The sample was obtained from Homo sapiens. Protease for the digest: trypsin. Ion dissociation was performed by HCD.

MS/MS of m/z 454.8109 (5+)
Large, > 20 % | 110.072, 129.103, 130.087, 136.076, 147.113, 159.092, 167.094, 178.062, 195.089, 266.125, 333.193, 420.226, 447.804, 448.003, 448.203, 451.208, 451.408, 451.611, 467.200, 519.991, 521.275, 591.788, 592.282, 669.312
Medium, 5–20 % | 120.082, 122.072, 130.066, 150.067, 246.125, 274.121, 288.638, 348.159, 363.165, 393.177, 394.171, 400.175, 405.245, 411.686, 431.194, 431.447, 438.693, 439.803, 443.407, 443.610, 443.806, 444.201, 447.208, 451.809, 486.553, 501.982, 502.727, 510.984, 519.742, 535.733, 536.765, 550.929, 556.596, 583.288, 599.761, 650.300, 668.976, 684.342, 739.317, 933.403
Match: GHAGGSHSNQHQMKEYTSWK (prob. 0.99)
Modified residues: none
Precursor mass error: +4.3 ppm
Matched intensity: 66%
Taxon: Homo sapiens
Residues the ladder does not order: G4-S6, H7-Q10, M13-K14
Assigned peaks: y1 = 147.11, y2 = 333.19, y3 = 420.23, y4 = 521.28, y5 = 684.34, y8^2 = 536.77, y10^2 = 669.31, y17^3 = 668.98, y19^5 = 443.41, b2 = 195.09, b3 = 266.13, b6 = 467.20, b10 = 933.40, b11^2 = 535.73, b12^2 = 599.76, b12^3 = 400.18, b14^3 = 486.55, y1-H2O = 129.10, y1-NH3 = 130.09, y9-H2O^2 = 591.79, y9-NH3^2 = 592.28, b9-H2O^2 = 394.17, a2 = 167.09, precursor-H2O^5 = 451.21, precursor-NH3^5 = 451.41, SW-CO internal = 246.13, SW internal = 274.12, Imm-H = 110.07, Imm-Y = 136.08, Imm-W = 159.09, y19^5 13C = 443.61, precursor-NH3^5 13C = 451.61, precursor-NH3^5 13C2 = 451.81